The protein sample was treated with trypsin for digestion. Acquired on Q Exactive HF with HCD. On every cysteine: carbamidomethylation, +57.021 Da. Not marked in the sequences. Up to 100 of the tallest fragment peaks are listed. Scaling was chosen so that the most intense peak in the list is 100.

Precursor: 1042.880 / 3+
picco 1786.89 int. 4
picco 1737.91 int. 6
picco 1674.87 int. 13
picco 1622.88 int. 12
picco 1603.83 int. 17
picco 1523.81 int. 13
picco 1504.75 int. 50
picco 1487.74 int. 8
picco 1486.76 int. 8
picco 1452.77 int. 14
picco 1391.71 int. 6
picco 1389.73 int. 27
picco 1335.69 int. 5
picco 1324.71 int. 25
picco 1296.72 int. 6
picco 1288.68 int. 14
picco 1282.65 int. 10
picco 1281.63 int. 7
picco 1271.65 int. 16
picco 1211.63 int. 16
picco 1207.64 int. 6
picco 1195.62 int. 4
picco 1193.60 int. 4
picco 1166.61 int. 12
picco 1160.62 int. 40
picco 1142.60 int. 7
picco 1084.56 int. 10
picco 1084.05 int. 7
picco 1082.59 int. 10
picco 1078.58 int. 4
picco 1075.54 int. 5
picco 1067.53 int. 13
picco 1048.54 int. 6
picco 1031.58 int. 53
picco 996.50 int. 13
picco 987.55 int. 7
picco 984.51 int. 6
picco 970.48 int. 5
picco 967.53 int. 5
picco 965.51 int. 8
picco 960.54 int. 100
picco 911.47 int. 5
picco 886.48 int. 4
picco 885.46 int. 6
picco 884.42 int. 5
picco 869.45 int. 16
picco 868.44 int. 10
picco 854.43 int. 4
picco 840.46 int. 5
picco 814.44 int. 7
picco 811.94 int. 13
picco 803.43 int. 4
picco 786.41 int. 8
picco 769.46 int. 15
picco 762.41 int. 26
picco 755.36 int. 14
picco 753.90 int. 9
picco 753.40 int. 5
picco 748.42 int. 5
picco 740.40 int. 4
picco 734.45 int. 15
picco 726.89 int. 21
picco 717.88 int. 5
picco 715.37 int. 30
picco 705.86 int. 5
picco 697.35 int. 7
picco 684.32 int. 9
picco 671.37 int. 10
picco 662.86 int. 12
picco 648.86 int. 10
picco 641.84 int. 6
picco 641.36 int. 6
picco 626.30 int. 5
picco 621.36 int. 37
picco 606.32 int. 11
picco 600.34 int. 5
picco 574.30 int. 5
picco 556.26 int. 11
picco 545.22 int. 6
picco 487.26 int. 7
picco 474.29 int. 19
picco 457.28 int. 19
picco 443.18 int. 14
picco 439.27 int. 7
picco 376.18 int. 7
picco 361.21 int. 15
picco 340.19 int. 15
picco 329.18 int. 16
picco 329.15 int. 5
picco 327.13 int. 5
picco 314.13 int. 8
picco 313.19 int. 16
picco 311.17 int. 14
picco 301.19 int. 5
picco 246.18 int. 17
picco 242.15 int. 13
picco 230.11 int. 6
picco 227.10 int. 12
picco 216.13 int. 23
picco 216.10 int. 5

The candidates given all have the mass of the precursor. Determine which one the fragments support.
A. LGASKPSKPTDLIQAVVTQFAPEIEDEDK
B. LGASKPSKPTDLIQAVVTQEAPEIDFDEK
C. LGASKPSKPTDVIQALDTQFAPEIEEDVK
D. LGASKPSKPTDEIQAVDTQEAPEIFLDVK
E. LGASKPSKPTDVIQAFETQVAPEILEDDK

It's D: LGASKPSKPTDEIQAVDTQEAPEIFLDVK.

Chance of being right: 99%
Annotation:
int. GAS	216.10
int. SK	216.13
int. PE	227.10
int. TQ	230.11
b(3)	242.15
y(2)	246.18
a(4)	301.19
b(4)-18	311.17
int. SKP	313.19
int. PTD	314.13
int. QEA	329.15
b(4)	329.18
int. PEI	340.19
y(3)	361.21
b(5)-18	439.27
int. PTDE	443.18
b(5)	457.28
y(4)	474.29
int. PEIF	487.26
int. PTDEI	556.26
int. PEIFL	600.34
b(12)^2+	606.32
y(5)	621.36
b(7)	641.36
b(13)^2+	662.86
int. PEIFLD	715.37
b(14)-18^2+	717.88
b(14)^2+	726.89
y(6)	734.45
b(15)-18^2+	753.40
b(15)-17^2+	753.90
b(15)^2+	762.41
b(8)	769.46
b(16)-17^2+	803.43
b(16)^2+	811.94
b(17)^2+	869.45
b(18)-17^2+	911.47
y(8)	960.54
y(9)	1031.58
b(20)^2+	1048.54
b(21)-17^2+	1075.54
b(11)	1082.59
b(21)^2+	1084.05
b(21)^2+ iso1	1084.56
y(10)-18	1142.60
y(10)	1160.62
b(12)	1211.63
y(11)-17	1271.65
y(11)	1288.68
a(13)	1296.72
b(13)	1324.71
y(24)^2+	1335.69
y(12)	1389.73
b(14)	1452.77
y(13)-18	1486.76
y(13)-17	1487.74
y(13)	1504.75
b(15)	1523.81
y(14)	1603.83
b(16)	1622.88
y(15)	1674.87
b(17)	1737.91